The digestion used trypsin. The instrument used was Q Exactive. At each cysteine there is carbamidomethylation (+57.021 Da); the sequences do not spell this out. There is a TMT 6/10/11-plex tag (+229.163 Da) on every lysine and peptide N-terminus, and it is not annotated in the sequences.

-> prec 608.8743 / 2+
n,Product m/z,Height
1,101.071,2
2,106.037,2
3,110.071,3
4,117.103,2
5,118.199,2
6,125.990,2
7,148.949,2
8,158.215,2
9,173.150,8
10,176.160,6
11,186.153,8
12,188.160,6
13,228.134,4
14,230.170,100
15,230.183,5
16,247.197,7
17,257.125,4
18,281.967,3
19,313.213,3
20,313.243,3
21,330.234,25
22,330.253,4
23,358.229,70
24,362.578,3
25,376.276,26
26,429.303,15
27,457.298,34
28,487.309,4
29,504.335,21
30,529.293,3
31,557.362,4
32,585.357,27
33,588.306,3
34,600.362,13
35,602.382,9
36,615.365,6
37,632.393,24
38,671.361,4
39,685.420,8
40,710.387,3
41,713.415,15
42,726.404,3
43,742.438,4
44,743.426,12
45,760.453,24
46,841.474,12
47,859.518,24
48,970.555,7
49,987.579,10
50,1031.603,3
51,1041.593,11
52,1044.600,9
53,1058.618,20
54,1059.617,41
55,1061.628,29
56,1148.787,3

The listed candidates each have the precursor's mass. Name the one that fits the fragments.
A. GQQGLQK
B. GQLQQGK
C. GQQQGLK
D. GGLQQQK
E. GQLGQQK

Option: D; peptide: GGLQQQK. Ion matches (b and y): 4 for A, 2 for B, 3 for C, 8 for D and 6 for E.

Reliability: 0.90
Fragment ions: Q immonium = 101.071, cleaved tag = 230.170, y(1) = 376.276, a(3) = 429.303, b(3) = 457.298, y(2)-NH3 = 487.309, y(2) = 504.335, a(4) = 557.362, b(4) = 585.357, parent-NH3²⁺ = 600.362, y(3)-NH3 = 615.365, y(3) = 632.393, a(5) = 685.420, b(5) = 713.415, y(4)-H2O = 742.438, y(4)-NH3 = 743.426, y(4) = 760.453, b(6) = 841.474